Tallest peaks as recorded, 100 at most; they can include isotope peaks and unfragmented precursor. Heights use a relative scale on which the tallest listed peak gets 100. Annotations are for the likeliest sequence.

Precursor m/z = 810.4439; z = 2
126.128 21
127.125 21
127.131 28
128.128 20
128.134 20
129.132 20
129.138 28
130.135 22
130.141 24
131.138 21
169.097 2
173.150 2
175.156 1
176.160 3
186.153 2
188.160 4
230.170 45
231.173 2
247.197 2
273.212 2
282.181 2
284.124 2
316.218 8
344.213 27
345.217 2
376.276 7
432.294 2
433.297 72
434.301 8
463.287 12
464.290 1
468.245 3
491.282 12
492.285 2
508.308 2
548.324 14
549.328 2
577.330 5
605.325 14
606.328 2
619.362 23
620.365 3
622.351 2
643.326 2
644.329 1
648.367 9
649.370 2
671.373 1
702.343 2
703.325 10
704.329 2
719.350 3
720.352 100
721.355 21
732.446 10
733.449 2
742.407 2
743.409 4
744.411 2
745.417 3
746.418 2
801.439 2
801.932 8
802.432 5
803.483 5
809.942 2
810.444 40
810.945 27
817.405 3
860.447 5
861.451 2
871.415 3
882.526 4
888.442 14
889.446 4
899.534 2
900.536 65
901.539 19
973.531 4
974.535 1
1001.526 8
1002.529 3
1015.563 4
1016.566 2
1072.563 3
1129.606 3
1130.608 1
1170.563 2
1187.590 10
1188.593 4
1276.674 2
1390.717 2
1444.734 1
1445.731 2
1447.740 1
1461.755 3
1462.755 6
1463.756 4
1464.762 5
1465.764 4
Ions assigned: reporter at 126.128, reporter at 127.125, reporter at 127.131, reporter at 128.128, reporter at 128.134, reporter at 129.132, reporter at 129.138, reporter at 130.135, reporter at 130.141, reporter at 131.138, PA internal at 169.097, intact tag at 230.170, intact tag iso1 at 231.173, PAI internal at 282.181, DPA internal at 284.124, a1 at 316.218, b1 at 344.213, b1 iso1 at 345.217, y1 at 376.276, y2 at 433.297, y2 iso1 at 434.301, a2 at 463.287, a2 iso1 at 464.290, PAIAD internal at 468.245, b2 at 491.282, b2 iso1 at 492.285, y3 at 548.324, y3 iso1 at 549.328, a3 at 577.330, b3 at 605.325, b3 iso1 at 606.328, y4 at 619.362, y4 iso1 at 620.365, b4-H2O at 702.343, b4-NH3 at 703.325, b4-NH3 iso1 at 704.329, b4 at 720.352, b4 iso1 at 721.355, y5 at 732.446, y5 iso1 at 733.449, prec-H2O++ at 801.439, prec-NH3++ at 801.932, prec-NH3++ iso1 at 802.432, y6 at 803.483, prec++ at 810.444, prec++ iso1 at 810.945, b5 at 817.405, a6 at 860.447, a6 iso1 at 861.451, b6-NH3 at 871.415, y7-H2O at 882.526, b6 at 888.442, b6 iso1 at 889.446, y7 at 900.536, y7 iso1 at 901.539, a7 at 973.531, a7 iso1 at 974.535, b7 at 1001.526, b7 iso1 at 1002.529, y8 at 1015.563, y8 iso1 at 1016.566, b8 at 1072.563, y9 at 1129.606, y9 iso1 at 1130.608, b9-NH3 at 1170.563, b9 at 1187.590, b9 iso1 at 1188.593, y10 at 1276.674
Suggested sequence: [TMT6plex]-NFNDPAIADGK[TMT6plex] (0.99)
Modified residues: a TMT 6/10/11-plex tag on the N-terminus and a TMT 6/10/11-plex tag on K11
Precursor error: +0.7 ppm
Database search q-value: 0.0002
Residues whose order the peaks leave open: none

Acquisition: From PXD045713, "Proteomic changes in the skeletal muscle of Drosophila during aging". The sample was sourced from Drosophila melanogaster. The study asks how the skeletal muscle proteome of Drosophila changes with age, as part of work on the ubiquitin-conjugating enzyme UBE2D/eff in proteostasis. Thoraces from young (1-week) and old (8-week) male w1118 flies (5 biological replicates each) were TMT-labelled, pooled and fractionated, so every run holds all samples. Sample conditions: run type: fraction series; strain: w1118; material: thorax (skeletal muscle), male; mixed conditions: age 1 week and 8 weeks; fraction: 13. Digested with trypsin. The instrument in this experiment was Orbitrap Fusion; ions were fragmented by HCD.